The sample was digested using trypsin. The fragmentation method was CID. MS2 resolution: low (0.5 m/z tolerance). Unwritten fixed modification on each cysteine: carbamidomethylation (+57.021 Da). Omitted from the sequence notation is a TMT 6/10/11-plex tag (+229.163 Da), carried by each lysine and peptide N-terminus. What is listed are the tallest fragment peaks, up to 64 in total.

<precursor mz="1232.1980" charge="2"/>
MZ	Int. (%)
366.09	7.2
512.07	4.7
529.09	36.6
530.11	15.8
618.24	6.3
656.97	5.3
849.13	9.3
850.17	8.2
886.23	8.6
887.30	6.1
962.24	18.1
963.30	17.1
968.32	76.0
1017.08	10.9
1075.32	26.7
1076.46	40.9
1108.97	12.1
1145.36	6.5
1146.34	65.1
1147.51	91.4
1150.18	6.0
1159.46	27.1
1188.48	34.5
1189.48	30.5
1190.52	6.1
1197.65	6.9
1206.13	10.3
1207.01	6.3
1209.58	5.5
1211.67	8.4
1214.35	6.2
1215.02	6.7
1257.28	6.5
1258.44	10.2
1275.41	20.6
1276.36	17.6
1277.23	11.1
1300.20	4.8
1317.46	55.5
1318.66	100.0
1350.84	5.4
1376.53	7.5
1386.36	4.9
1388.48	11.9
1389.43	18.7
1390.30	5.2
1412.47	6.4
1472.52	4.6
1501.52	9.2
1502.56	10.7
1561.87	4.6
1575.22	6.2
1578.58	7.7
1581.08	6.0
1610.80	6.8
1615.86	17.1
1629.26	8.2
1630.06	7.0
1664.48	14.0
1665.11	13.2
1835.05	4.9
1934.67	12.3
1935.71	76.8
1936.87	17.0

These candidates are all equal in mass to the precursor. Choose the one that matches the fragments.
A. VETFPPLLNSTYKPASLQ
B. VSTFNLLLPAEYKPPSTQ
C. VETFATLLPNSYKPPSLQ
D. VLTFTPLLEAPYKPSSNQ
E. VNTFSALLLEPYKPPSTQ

The answer is E.

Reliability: very strong, 99%
Marked peaks:
m/z 529.09: y5
m/z 886.23: y6
m/z 1146.34: y8
m/z 1275.41: y9
m/z 1388.48: y10
m/z 1501.52: y11
m/z 849.13: b6
m/z 962.24: b7
m/z 1075.32: b8
m/z 1188.48: b9
m/z 1317.46: b10
m/z 968.32: b13(2+)
m/z 512.07: y5-17
m/z 1257.28: y9-18
m/z 1258.44: y9-17
m/z 530.11: y5 13C
m/z 887.30: y6 13C
m/z 1189.48: b9 13C
m/z 1276.36: y9 13C
m/z 1502.56: y11 13C